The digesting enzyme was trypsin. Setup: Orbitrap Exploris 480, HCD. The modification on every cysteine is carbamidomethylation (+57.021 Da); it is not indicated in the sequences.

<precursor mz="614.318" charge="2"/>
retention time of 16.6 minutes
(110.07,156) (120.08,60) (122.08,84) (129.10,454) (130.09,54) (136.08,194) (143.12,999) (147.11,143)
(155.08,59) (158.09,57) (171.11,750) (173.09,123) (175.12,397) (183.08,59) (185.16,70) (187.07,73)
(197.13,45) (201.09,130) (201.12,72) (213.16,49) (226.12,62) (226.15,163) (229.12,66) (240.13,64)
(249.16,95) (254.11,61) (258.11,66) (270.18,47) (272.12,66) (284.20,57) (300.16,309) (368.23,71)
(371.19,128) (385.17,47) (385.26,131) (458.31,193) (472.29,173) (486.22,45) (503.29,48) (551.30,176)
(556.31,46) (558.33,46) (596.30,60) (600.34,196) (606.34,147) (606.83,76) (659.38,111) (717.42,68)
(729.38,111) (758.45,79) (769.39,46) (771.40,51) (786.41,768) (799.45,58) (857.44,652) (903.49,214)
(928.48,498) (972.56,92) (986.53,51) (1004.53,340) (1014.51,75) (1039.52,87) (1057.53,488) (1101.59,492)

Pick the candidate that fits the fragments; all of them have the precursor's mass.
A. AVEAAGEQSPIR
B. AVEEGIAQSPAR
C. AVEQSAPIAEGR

Option A, AVEAAGEQSPIR. Match counts for b and y ions: 12 for A, 7 for B and 5 for C.

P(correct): 0.99
Interpreted peaks: y1 (175.12); y3 (385.26); y4 (472.29); y5 (600.34); y6 (729.38); y7 (786.41); y8 (857.44); y9 (928.48); y10 (1057.53); b2 (171.11); b3 (300.16); b4 (371.19); y1-NH3 (158.09); y3-NH3 (368.23); y7-NH3 (769.39); y10-H2O (1039.52); a2 (143.12); internal EA-CO (173.09); internal EA-H2O (183.08); internal GE (187.07); internal EA (201.09); internal VE-CO (201.12); internal VE (229.12); internal EAA-H2O (254.11); internal EQ (258.11); internal EAA (272.12)